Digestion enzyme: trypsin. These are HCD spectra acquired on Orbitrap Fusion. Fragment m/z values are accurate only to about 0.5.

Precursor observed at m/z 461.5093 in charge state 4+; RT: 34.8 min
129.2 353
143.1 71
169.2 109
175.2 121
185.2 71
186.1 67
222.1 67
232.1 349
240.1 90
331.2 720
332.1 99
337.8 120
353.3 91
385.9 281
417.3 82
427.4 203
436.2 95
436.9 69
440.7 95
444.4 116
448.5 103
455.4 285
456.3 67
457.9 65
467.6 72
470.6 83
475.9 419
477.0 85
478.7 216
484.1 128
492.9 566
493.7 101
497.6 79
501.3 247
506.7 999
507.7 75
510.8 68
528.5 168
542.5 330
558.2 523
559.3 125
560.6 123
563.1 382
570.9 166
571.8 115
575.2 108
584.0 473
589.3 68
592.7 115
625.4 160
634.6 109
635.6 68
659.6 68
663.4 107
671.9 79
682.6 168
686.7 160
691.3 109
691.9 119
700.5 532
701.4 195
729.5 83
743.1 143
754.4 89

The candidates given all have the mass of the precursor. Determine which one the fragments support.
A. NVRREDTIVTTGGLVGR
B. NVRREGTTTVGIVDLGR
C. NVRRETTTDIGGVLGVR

A. b and y ion matches: 17 for A, 9 for B and 9 for C.

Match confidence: firm
Fragment annotation: y1+ at 175.2, y2+ at 232.1, y3+ at 331.2, b6++ at 385.9, b7++ at 436.2, y4+ at 444.4, b8++ at 492.9, y5+ at 501.3, b9++ at 542.5, y6+ at 558.2, y6+ M+1 at 559.3, b10-H2O++ at 584.0, b10++ at 592.7, b12++ at 671.9, b13++ at 700.5